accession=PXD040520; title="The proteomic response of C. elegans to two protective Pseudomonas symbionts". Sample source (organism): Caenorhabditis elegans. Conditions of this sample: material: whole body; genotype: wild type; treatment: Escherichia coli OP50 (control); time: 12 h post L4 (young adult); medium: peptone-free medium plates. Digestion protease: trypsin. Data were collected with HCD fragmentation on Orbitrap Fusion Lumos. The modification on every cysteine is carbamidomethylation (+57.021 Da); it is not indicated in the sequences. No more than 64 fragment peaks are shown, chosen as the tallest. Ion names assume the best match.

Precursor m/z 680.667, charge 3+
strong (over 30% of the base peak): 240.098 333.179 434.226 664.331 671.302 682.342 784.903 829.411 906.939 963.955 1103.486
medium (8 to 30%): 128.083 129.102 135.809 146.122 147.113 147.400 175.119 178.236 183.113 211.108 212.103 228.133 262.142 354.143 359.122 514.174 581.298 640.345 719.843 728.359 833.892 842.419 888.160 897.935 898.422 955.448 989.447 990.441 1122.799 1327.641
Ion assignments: 147.113 (y1), 640.345 (y5), 1327.641 (y11), 664.331 (y11++), 728.359 (y12++), 784.903 (y13++), 842.419 (y14++), 906.939 (y15++), 963.955 (y16++), 228.133 (b2), 129.102 (y1-H2O), 719.843 (y12-NH3++), 833.892 (y14-NH3++), 897.935 (y15-H2O++), 898.422 (y15-NH3++), 955.448 (y16-NH3++), 211.108 (b2-NH3), 359.122 (internal-NED)
Suggested sequence: LNEDLQSEEDKVNHLEK
Posterior probability: 99%
Also possible: nothing close
Modifications: none | Calculated mass: 2038.9807 Da | Backbone bonds with an ion: 8 of 16 | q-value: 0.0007 | From protein: Myosin-3 (myo-3, P12844) | Taxon: Caenorhabditis elegans | Residues whose order the peaks leave open: S7-V12, N13-E16
Another precursor seems to contribute: QQNCFTFTADK (2+), giving 262.142 (y2), 333.179 (y3), 434.226 (y4), 581.298 (y5), 682.342 (y6), 829.411 (y7), 989.447 (y8), 1103.486 (y9)